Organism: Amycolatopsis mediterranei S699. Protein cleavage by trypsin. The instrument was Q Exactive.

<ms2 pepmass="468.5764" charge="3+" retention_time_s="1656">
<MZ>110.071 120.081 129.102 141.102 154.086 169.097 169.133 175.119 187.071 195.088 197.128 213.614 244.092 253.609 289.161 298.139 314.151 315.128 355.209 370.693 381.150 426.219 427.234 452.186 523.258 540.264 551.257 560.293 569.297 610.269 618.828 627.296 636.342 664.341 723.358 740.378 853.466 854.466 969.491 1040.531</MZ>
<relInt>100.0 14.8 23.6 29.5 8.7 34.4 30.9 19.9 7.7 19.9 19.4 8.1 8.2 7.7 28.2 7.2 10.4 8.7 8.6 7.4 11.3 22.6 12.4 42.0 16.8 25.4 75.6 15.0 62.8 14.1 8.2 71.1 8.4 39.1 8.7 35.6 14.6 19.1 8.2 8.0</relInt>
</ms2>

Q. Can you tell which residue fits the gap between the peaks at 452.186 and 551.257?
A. Between the peaks lies a gap of 99.071, matching valine (V), for which the residue mass is 99.068.

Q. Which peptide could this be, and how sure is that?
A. HGADAVLLSNHGGR (almost certain)

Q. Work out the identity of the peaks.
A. 110.071 H immonium, 175.119 y1, 187.071 AD internal, 195.088 b2, 213.614 y4 2+, 244.092 GAD internal, 289.161 y3, 314.151 y6 2+, 315.128 GADA internal, 370.693 y7 2+, 381.150 b4, 426.219 y4, 427.234 y8 2+, 452.186 b5, 523.258 a6, 540.264 y5, 551.257 b6, 610.269 y6-NH3, 627.296 y6, 636.342 a7, 664.341 b7, 723.358 y7-NH3, 740.378 y7, 853.466 y8

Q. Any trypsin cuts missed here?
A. No site was missed.